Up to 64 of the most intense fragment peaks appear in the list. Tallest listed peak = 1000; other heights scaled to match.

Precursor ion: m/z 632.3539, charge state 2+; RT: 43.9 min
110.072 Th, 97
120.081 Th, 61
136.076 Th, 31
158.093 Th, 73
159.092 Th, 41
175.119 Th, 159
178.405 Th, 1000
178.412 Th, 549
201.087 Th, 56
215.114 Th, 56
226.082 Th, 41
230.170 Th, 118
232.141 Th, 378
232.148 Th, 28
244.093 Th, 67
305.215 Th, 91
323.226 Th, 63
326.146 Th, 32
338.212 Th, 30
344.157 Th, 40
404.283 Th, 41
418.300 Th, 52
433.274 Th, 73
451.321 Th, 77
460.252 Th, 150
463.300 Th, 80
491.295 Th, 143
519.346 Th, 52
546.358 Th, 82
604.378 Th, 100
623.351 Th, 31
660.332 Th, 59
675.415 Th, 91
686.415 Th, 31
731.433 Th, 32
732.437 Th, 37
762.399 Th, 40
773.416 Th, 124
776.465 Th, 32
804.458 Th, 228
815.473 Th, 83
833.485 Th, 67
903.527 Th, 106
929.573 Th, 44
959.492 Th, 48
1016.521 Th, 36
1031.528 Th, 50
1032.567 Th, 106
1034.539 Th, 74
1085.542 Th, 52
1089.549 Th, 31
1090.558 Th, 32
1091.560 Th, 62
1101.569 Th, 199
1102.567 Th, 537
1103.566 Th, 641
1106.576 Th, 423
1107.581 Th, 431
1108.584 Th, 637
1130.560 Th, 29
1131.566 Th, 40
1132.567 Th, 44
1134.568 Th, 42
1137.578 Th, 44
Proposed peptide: (+304.21)-WLAEVEGR (confidence 0.99)
Monoisotopic mass: 1262.6944 Da; Precursor error: -0.9 ppm; Bonds covered: 7 of 7; Organism: Homo sapiens; Precursor neutral mass: 1262.693 Da; Order not shown by the fragments: none
Peak annotations:
y1 175.119
y2 232.141
y4 460.252
y6 660.332
y7 773.416
b1 491.295
b2 604.378
b3 675.415
b4 804.458
b5 903.527
b6 1032.567
y1-NH3 158.093
y2-NH3 215.114
y3-NH3 344.157
a1 463.300
a4 776.465
prec-H2O^2 623.351
immonium W 159.092
whole tag 305.215

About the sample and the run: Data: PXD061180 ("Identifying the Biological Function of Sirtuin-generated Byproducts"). Source species: Homo sapiens. Sample conditions: strain: HCT116; material: cell lysate; extract: soluble fraction after 48-58 °C heat gradient; multiplexed treatments: water control, O-acetyl-ADP-ribose, ADP-ribose, nicotinamide, NAD, AMP (1 mM each). The protein sample was treated with trypsin for digestion. MS/MS on Orbitrap Fusion Lumos, fragmentation by HCD.